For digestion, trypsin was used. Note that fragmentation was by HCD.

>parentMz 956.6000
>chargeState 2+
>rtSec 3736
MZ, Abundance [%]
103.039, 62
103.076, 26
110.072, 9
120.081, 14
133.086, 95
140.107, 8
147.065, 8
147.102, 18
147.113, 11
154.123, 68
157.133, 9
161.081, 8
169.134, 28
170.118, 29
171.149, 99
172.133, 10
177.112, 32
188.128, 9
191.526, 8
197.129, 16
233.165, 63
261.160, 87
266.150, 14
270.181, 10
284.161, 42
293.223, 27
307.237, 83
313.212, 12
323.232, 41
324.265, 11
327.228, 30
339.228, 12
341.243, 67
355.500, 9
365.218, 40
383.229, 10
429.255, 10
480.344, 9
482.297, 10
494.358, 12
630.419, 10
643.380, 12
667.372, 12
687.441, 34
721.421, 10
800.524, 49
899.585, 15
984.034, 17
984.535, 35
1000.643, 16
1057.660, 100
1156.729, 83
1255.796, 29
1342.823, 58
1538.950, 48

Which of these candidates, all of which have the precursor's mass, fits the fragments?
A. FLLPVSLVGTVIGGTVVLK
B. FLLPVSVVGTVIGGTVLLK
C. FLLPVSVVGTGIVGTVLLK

B.

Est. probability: 0.99
Peak annotations:
1057.660 → y11
261.160 → b2
1156.729 → y12
233.165 → a2
1342.823 → y14
800.524 → y8
1538.950 → y16
284.161 → int PVS
687.441 → y7
1255.796 → y13
1000.643 → y10
899.585 → y9
266.150 → int PVS-H2O
120.081 → F immonium
147.113 → y1
482.297 → int PVSVV
270.181 → int VIG
383.229 → int PVSV
630.419 → y6